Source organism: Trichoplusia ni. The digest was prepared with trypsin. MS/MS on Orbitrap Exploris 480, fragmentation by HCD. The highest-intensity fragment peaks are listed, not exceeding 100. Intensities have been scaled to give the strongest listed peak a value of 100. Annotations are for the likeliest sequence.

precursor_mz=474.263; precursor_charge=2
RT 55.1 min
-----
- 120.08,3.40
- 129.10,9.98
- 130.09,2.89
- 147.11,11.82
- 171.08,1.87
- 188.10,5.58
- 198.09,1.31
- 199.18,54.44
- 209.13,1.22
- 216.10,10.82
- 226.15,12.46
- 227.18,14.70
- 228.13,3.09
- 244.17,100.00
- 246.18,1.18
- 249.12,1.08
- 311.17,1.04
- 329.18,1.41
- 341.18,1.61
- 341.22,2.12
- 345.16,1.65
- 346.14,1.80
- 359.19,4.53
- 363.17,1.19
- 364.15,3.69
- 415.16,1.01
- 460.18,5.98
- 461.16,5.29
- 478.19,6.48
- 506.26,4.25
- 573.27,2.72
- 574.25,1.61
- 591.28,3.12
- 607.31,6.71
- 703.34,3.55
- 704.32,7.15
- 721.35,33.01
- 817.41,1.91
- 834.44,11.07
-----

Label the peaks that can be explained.
147.11 y1
244.17 y2
359.19 y3
506.26 y4
607.31 y5
721.35 y6
834.44 y7
227.18 b2
341.22 b3
129.10 y1-H2O
130.09 y1-NH3
226.15 y2-H2O
341.18 y3-H2O
703.34 y6-H2O
704.32 y6-NH3
817.41 y7-NH3
199.18 a2
188.10 internal NT-CO
198.09 internal NT-H2O
216.10 internal NT
228.13 internal LN
249.12 internal TF
311.17 internal LNT-H2O
329.18 internal LNT
345.16 internal NTF-H2O
346.14 internal TFD-H2O
363.17 internal NTF
364.15 internal TFD
478.19 internal NTFD
120.08 immonium F

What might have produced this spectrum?
LLNTFDPK
Posterior probability: 0.99

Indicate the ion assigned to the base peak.
You are looking at y2 at m/z 244.17, which corresponds to the last 2 residues (PK), charge 1+.

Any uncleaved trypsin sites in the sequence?
No, none.

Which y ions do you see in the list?
y1, y2, y3, y4, y5, y6 and y7.